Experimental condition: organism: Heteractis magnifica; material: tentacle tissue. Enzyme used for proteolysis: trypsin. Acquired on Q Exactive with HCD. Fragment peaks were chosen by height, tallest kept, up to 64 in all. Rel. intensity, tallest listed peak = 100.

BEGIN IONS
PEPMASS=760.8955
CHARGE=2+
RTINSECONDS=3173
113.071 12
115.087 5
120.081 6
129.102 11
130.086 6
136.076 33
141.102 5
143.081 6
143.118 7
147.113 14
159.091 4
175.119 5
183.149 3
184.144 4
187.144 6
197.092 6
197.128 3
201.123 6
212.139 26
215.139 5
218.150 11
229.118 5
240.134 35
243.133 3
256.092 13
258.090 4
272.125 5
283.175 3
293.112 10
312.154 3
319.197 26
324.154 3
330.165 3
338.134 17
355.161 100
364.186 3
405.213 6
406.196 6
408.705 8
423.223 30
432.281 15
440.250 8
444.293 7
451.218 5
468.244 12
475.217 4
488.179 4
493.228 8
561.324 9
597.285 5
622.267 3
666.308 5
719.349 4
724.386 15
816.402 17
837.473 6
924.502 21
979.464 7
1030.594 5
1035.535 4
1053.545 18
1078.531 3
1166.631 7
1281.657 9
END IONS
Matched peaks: 147.113 is y1; 218.150 is y2; 319.197 is y3; 432.281 is y4; 561.324 is y5; 724.386 is y6; 837.473 is y7; 924.502 is y8; 1053.545 is y9; 1166.631 is y10; 1281.657 is y11; 240.134 is b2; 355.161 is b3; 468.244 is b4; 597.285 is b5; 129.102 is y1-H2O; 130.086 is y1-NH3; 201.123 is y2-NH3; 1035.535 is y9-H2O; 338.134 is b3-NH3; 451.218 is b4-NH3; 666.308 is b6-H2O; 212.139 is a2; 440.250 is a4; 187.144 is IT-CO internal; 197.128 is IT-H2O internal; 215.139 is IT internal; 229.118 is DL internal; 243.133 is LE internal; 293.112 is YE internal; 312.154 is LES-H2O internal; 330.165 is LES internal; 364.186 is SLY internal; 406.196 is LYE internal; 493.228 is ESLY internal; 136.076 is immonium Y
Top candidate: [+26.0157]-VNDLESLYEITAK
Conf.: likely
Other contenders: n/a
Precursor neutral mass: 1519.776 Da